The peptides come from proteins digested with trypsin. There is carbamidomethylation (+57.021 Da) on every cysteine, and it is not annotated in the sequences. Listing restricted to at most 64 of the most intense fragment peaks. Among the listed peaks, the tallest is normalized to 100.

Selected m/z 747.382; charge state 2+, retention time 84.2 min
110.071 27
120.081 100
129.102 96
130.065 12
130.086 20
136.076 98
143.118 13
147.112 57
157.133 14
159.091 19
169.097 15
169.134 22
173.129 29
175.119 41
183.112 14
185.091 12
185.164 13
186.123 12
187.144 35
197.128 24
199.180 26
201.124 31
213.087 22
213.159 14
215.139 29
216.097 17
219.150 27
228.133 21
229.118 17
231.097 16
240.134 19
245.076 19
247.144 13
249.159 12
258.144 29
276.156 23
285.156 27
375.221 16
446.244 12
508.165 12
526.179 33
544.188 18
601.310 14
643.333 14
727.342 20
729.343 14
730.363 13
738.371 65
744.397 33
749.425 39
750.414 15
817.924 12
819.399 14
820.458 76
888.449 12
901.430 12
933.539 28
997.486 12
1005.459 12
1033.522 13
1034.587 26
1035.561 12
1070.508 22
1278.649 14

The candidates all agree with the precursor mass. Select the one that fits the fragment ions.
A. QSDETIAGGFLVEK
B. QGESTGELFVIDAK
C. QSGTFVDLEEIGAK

Answer: A
b and y ions that find a matching peak: 9 for A, 1 for B and 3 for C.

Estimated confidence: 99%
Explained peaks: imm. F (120.081), y1-H2O (129.102), y8 (820.458), parent-H2O 2+ (738.371), y1 (147.112), y7 (749.425), y2-H2O (258.144), y9 (933.539), y10 (1034.587), y2 (276.156), y1-NH3 (130.086), b5-NH3 (544.188), b2 (216.097), y3 (375.221), y12 (1278.649)